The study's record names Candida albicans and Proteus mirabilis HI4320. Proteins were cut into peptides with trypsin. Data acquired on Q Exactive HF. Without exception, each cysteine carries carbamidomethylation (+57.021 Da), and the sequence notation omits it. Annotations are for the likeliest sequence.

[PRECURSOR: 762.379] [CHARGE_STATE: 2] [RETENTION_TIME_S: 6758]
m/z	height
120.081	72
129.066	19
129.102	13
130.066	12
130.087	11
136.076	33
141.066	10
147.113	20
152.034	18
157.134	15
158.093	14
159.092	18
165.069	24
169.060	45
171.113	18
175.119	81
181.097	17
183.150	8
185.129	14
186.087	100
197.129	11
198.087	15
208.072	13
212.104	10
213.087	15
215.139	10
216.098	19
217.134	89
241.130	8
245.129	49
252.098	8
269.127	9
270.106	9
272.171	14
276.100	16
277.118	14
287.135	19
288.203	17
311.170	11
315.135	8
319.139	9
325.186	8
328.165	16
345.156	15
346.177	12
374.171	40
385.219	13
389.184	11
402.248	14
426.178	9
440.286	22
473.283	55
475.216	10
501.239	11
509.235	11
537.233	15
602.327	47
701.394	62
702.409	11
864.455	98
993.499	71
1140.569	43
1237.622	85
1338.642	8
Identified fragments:
ion	m/z
y(1) +R	175.12
y(2) +I	288.20
y(3) +N	402.25
y(4) +A	473.28
y(5) +E	602.33
y(6) +V	701.39
y(7) +Y	864.46
y(8) +E	993.50
y(9) +F	1140.57
y(10) +P	1237.62
b(2) +GQ	186.09
b(3) +T	287.14
y(3)-17	385.22
b(2)-17	169.06
b(3)-18	269.13
b(3)-17	270.11
a(2)	158.09
PF-28 internal	217.13
PF internal	245.13
FE internal	277.12
TPF-18 internal	328.17
TPF internal	346.18
PFE internal	374.17
TPFE internal	475.22
PFEY internal	537.23
F immonium	120.08
Y immonium	136.08
Sequence: GQTPFEYVEANIR
Probability: 0.99
Modified residues: none | Intensity explained: 70% | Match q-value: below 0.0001 | Protein match: DNA helicase (PMI2478, B4EWU5) | Residues: 1959-1971 | Protein's organism: Proteus mirabilis | Measured neutral mass: 1522.743 Da | Order not shown by the fragments: G1-Q2